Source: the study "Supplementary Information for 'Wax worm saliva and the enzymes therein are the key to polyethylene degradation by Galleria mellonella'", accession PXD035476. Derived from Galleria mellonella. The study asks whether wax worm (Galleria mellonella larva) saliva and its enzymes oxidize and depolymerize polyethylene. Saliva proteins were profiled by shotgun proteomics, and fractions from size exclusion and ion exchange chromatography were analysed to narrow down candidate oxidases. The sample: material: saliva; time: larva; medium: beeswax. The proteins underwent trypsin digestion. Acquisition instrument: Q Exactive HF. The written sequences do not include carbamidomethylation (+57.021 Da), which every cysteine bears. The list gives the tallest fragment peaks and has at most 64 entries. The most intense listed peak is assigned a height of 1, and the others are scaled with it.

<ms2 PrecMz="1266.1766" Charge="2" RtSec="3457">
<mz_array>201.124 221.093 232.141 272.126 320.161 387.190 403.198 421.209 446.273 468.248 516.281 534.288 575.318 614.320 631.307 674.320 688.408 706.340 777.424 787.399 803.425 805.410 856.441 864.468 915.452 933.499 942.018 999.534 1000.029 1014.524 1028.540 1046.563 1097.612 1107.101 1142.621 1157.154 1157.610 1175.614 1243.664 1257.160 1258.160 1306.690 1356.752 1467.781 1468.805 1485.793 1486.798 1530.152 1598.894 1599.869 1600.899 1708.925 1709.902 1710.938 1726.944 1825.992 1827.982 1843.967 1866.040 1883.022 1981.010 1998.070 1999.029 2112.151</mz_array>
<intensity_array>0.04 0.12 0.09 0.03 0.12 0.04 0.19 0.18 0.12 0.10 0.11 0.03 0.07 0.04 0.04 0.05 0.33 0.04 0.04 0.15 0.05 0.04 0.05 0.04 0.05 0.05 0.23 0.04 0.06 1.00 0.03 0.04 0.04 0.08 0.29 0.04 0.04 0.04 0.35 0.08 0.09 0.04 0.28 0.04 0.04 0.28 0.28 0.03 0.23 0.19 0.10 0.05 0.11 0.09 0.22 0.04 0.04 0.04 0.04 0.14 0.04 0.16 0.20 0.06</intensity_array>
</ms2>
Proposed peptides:
1. GYVTIDGVQLELTKPNDIETLGR, probability 0.99
Mods: none | Elemental formula: C111H183N29O38 | Calculated mass: 2530.3279 Da | Backbone bonds with an ion: 18 of 22 | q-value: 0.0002 | Protein: Basic juvenile hormone-suppressible protein 2-like (LOC113516016, A0A6J1WMG8) | Location: 345-367 | Measured neutral mass: 2530.339 Da
Ion assignments: 201.124 internal VT; 221.093 b2; 232.141 y2; 272.126 internal DGV; 320.161 b3; 387.190 internal TIDG; 403.198 b4-H2O; 421.209 b4; 446.273 y4; 516.281 b5-H2O; 534.288 b5; 575.318 y5; 631.307 b6-H2O; 688.408 y6; 706.340 b7; 787.399 b8-H2O; 803.425 y7; 805.410 b8; 856.441 b16-NH3++; 915.452 b9-H2O; 933.499 y17-NH3++; 942.018 y17++; 999.534 y18++; 1000.029 y18++ M+1; 1014.524 y9; 1028.540 b10-H2O; 1046.563 b10; 1142.621 y10; 1175.614 b11; 1243.664 y11; 1257.160 prec-H2O++; 1356.752 y12; 1467.781 y13-H2O; 1485.793 y13; 1486.798 y13 M+1; 1598.894 y14; 1708.925 y15-H2O; 1709.902 y15-NH3; 1710.938 b16-H2O; 1726.944 y15; 1825.992 y16; 1843.967 b17; 1883.022 y17; 1981.010 y18-NH3; 1998.070 y18